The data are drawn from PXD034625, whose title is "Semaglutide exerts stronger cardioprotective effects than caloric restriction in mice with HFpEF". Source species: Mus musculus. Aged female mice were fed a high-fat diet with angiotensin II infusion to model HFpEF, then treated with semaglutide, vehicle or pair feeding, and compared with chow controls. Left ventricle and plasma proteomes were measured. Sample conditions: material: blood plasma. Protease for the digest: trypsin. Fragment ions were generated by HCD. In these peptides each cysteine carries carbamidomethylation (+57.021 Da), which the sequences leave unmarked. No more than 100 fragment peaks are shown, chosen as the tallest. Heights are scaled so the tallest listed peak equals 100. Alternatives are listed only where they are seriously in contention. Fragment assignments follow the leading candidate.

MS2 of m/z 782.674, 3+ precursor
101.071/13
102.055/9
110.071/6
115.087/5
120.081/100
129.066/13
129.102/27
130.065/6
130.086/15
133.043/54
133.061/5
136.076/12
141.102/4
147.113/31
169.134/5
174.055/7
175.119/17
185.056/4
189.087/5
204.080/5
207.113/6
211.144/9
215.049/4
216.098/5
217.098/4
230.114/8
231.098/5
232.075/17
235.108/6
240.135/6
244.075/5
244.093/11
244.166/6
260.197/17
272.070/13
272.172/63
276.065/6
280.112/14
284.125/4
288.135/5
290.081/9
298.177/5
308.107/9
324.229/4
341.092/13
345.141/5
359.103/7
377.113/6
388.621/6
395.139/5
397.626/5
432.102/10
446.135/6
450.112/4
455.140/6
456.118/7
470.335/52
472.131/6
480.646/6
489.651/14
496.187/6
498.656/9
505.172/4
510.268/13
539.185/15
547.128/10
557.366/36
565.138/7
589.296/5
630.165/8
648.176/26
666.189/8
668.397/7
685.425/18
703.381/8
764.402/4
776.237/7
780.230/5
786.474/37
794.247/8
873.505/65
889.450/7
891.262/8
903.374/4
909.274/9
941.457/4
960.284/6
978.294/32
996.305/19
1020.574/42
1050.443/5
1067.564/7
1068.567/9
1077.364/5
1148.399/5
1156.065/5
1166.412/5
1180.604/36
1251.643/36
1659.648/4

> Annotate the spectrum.
147.113 y1+ +K, 260.197 y2+ +L, 470.335 y4+ +PL, 557.366 y5+ +S, 685.425 y6+ +Q, 786.474 y7+ +T, 873.505 y8+ +S, 1020.574 y9+ +F, 1180.604 y10+ +C, 1251.643 y11+ +A, 290.081 b2+ +EC, 450.112 b3+ +C, 565.138 b4+ +D, 666.189 b5+ +T, 794.247 b6+ +Q, 909.274 b7+ +D, 996.305 b8+ +S, 1166.412 b10+ +VA, 129.102 y1-H2O+, 130.086 y1-NH3+, 668.397 y6-NH3+, 272.070 b2-H2O+, 432.102 b3-H2O+, 547.128 b4-H2O+, 648.176 b5-H2O+, 776.237 b6-H2O+, 891.262 b7-H2O+, 978.294 b8-H2O+, 1077.364 b9-H2O+, 1148.399 b10-H2O+, 102.055 a1+, 189.087 internal ST, 204.080 internal AC-CO, 207.113 internal FS-CO, 211.144 internal PL, 216.098 internal QS, 217.098 internal FS-H2O, 230.114 internal TQ, 232.075 internal AC, 235.108 internal FS, 244.093 internal QD, 276.065 internal CD, 280.112 internal CF-CO, 298.177 internal SPL, 308.107 internal CF, 324.229 internal PLL, 345.141 internal DTQ, 359.103 internal CDT-H2O, 377.113 internal CDT, 395.139 internal CFS, 496.187 internal CFST, 505.172 internal CDTQ, 101.071 imm(Q), 120.081 imm(F), 133.043 imm(C(cam))

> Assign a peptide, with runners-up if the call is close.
{"ECCDTQDSVACFSTQSPLLK": "almost certain, 99%"}